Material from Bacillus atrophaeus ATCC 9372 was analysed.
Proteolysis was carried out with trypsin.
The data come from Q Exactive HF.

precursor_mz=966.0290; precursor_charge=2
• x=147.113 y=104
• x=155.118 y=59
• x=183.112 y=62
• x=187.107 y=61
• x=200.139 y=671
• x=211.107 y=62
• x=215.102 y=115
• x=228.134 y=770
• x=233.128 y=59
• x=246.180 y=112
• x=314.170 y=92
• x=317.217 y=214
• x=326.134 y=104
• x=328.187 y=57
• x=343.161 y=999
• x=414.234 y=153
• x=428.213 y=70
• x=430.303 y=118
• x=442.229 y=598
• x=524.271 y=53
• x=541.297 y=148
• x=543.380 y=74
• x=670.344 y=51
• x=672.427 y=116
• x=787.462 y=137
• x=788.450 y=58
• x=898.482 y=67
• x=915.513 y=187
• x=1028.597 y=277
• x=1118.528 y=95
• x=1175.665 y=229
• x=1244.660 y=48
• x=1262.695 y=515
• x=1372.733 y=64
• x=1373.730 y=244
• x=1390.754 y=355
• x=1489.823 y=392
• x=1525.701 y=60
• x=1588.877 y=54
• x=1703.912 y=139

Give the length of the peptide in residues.
A total of 17 residues.

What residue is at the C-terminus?
K = lysine.

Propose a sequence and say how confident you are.
NIDVVQSFLQDELLAVK (secure)

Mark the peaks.
147.113 = y_1, 187.107 = internal-DV-CO, 200.139 = a_2, 211.107 = b_2-NH3, 215.102 = internal-DV, 228.134 = b_2, 246.180 = y_2, 314.170 = internal-DVV, 317.217 = y_3, 326.134 = b_3-NH3, 328.187 = internal-IDV, 343.161 = b_3, 414.234 = a_4, 430.303 = y_4, 442.229 = b_4, 524.271 = b_5-NH3, 541.297 = b_5, 543.380 = y_5, 672.427 = y_6, 787.462 = y_7, 898.482 = y_8-NH3, 915.513 = y_8, 1028.597 = y_9, 1175.665 = y_10, 1262.695 = y_11, 1372.733 = y_12-H2O, 1373.730 = y_12-NH3, 1390.754 = y_12, 1489.823 = y_13, 1588.877 = y_14, 1703.912 = y_15

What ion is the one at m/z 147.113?
m/z 147.113 is due to y_1, that is, the last residue (K), charge 1+.

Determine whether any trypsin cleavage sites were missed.
No.

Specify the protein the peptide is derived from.
cysteine-S-conjugate beta-lyase (BATR1942_13565, A0ABN3ZDB3), residues 298 to 314.